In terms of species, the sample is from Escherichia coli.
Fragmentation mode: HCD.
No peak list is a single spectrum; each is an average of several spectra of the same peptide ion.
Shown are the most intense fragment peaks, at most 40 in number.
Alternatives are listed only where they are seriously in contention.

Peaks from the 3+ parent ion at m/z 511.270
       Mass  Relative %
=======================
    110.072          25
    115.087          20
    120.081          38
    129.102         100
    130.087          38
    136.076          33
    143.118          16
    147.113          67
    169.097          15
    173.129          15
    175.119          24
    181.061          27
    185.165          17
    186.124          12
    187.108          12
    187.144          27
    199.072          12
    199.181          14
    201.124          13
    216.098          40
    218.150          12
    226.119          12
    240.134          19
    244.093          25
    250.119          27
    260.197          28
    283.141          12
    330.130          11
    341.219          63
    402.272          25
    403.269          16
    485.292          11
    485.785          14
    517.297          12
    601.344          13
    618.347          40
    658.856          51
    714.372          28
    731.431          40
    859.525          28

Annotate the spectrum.
mz,ion
147.113,y1
260.197,y2
402.272,y4
517.297,y5
618.347,y6
731.431,y7
859.525,y8
601.344,y11++
658.856,y12++
216.098,b2
129.102,y1-H2O
130.087,y1-NH3
485.292,y9-H2O++
485.785,y9-NH3++
714.372,y13-NH3++
199.072,b2-NH3
244.093,int. QD
330.130,int. DDV

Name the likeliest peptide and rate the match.
SQDDVQKLTDAAIK [very strong]

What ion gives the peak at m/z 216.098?
For m/z 216.098, the assignment is b2: the first 2 residues (SQ), charge 1+.

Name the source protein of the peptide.
Ribosome-recycling factor (frr, P0A805), residues 156 to 169.

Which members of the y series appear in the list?
y1, y2, y4, y5, y6, y7, y8, y11 and y12.

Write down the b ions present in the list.
b2.